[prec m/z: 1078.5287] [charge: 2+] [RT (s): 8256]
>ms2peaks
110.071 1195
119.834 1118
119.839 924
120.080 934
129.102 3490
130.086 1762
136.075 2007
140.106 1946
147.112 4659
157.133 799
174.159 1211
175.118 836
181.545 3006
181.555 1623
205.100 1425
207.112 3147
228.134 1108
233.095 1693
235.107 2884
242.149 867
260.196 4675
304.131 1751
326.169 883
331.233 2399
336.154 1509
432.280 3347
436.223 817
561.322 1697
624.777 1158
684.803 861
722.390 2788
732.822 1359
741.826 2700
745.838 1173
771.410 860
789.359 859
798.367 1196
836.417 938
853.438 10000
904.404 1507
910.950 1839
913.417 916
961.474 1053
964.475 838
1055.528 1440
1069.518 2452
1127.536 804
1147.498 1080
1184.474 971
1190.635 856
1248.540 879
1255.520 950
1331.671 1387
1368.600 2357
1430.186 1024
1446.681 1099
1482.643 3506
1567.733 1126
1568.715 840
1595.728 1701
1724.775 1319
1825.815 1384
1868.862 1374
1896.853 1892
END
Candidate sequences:
1. AYTN(deam)FDAERDALNIETAIK (confidence 99%)
Mods: deamidation on N4; Calculated mass: 2155.0433 Da; Error: -0.2 ppm; Bonds covered: 13 of 18; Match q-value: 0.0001; Precursor neutral mass: 2155.043 Da; Residues whose order the peaks leave open: A1-Y2, F5-D6, A7-D10
Matched peaks:
* 120.080 = imm F
* 129.102 = y1-H2O+
* 130.086 = y1-NH3+
* 136.075 = imm Y
* 147.112 = y1+
* 207.112 = a2+
* 228.134 = int. LN
* 235.107 = b2+
* 260.196 = y2+
* 331.233 = y3+
* 336.154 = b3+
* 432.280 = y4+
* 561.322 = y5+
* 684.803 = b12++
* 722.390 = y13++
* 732.822 = b13-H2O++
* 741.826 = b13++
* 789.359 = b14-H2O++
* 798.367 = b14++
* 853.438 = y15++
* 904.404 = b16-H2O++
* 910.950 = y16++
* 913.417 = b16++
* 961.474 = y17++
* 1069.518 = parent-H2O++
* 1184.474 = b10+
* 1255.520 = b11+
* 1368.600 = b12+
* 1482.643 = b13+
* 1567.733 = a14+
* 1595.728 = b14+
* 1724.775 = b15+
* 1825.815 = b16+
* 1868.862 = a17+
* 1896.853 = b17+

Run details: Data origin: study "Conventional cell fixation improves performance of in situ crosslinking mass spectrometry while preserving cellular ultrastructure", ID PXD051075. Species listed for the study: Escherichia coli and Homo sapiens. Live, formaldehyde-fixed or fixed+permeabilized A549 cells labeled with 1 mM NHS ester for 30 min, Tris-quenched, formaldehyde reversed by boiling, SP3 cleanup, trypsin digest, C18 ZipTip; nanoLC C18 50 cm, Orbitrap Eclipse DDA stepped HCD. Sample conditions: strain: A549; material: cells; treatment: 4% formaldehyde fixation; dose: 1 mM labeling reagent; time: 30 min labeling; medium: Ham's F-12K with 10% FBS. The protease used was trypsin. Acquisition details: instrument Orbitrap Eclipse, fragmentation HCD.